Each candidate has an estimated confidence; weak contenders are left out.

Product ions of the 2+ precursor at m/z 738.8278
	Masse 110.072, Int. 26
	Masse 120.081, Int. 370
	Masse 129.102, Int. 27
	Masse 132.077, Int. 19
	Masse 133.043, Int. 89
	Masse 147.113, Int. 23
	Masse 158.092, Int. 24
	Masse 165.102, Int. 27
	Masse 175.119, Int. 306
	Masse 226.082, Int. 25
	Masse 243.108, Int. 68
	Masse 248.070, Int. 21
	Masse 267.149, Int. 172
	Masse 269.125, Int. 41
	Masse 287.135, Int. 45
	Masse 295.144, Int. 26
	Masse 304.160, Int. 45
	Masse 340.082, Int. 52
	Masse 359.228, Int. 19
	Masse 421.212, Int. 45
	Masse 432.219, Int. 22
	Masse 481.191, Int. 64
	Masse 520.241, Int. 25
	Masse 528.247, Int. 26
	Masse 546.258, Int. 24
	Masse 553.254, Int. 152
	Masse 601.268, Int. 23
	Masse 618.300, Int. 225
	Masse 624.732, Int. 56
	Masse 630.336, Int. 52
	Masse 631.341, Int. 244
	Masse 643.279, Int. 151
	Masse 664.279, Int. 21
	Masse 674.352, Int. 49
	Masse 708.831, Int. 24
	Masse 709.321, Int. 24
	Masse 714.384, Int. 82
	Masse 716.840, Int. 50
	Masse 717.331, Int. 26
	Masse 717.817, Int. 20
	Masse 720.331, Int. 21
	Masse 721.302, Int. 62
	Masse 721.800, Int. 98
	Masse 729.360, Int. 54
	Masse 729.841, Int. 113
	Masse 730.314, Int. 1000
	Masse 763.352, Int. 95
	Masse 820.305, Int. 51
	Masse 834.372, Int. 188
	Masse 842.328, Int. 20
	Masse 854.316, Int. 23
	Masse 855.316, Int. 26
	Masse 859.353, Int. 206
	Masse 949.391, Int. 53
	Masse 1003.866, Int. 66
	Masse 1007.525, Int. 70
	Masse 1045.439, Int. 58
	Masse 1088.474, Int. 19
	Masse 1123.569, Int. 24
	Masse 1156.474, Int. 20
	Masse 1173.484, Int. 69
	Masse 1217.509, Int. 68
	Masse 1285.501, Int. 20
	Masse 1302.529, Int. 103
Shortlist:
1) NQERDSEWQER 99%
Modifications: none | Molecular formula: C59H89N21O24 | Error: +1.4 ppm | Matched intensity: 55% | Backbone bonds with an ion: 9 of 10 | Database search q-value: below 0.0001 | Residues the ladder does not order: N1-Q2
Fragment matches: y1-NH3 at 158.092 | y1 at 175.119 | b2-NH3 at 226.082 | b2 at 243.108 | y2-NH3 at 287.135 | y2 at 304.160 | y3 at 432.219 | b4 at 528.247 | y8++ at 553.254 | y4-NH3 at 601.268 | y4 at 618.300 | b5 at 643.279 | b6 at 730.314 | y6 at 834.372 | b7-NH3 at 842.328 | b7 at 859.353 | y7 at 949.391 | b8 at 1045.439 | y8-NH3 at 1088.474 | b9-NH3 at 1156.474 | b9 at 1173.484 | y9-NH3 at 1217.509 | b10-NH3 at 1285.501 | b10 at 1302.529

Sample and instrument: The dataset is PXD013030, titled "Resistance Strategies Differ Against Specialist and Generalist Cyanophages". Experimental condition: organism: Synechococcus; treatment: cyanophage infection. The digesting enzyme was trypsin. Acquisition: HCD on Q Exactive.